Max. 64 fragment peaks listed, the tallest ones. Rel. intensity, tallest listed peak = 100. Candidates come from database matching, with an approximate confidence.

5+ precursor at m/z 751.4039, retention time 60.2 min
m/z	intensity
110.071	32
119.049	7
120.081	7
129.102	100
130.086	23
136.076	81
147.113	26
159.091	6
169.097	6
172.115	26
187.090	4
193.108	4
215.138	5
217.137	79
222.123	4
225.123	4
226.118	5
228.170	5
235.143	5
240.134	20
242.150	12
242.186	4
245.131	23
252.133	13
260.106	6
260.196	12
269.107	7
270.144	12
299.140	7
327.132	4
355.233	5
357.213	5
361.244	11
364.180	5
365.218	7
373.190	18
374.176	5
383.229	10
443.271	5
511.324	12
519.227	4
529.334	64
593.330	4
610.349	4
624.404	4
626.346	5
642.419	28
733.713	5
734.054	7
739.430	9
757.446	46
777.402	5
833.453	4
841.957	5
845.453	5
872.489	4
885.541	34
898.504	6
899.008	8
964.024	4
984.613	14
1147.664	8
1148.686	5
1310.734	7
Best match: MLEKKELQKWDFIHMIQMLYYVKDIPATLK
Estimated confidence: 99%
Other contenders: nothing close
Molecular formula: C176H278N40O44S3
Calculated mass: 3751.9908 Da
Precursor error: -2.0 ppm
Species: Homo sapiens
Measured neutral mass: 3751.983 Da
Annotated peaks:
H immonium: 110.071
F immonium: 120.081
y1-H2O: 129.102
y1-NH3: 130.086
Y immonium: 136.076
y1: 147.113
W immonium: 159.091
int. PA: 169.097
int. TL: 215.138
a2: 217.137
int. VK: 228.170
int. LQ: 242.150
y2-H2O: 242.186
b2: 245.131
int. PAT-H2O: 252.133
int. QM: 260.106
y2: 260.196
int. HM: 269.107
int. PAT: 270.144
int. YY-CO: 299.140
int. YY: 327.132
int. KDI: 357.213
y3: 361.244
int. MIQ: 373.190
b3: 374.176
y10(3+): 383.229
y8(2+): 443.271
y5-H2O: 511.324
y5: 529.334
y6-H2O: 624.404
y6: 642.419
b17(3+): 733.713
b17(3+) M+1: 734.054
y7-H2O: 739.430
y7: 757.446
b18(3+): 777.402
y14-NH3(2+): 833.453
y14(2+): 841.957
b13(2+): 845.453
b7: 872.489
y8: 885.541
y15(2+): 898.504
y15(2+) M+1: 899.008
y16(2+): 964.024
y9: 984.613
y10: 1147.664
y11: 1310.734

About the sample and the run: The sample originates from Homo sapiens. Proteins were subjected to digestion with trypsin. For these spectra the fragmentation method was HCD.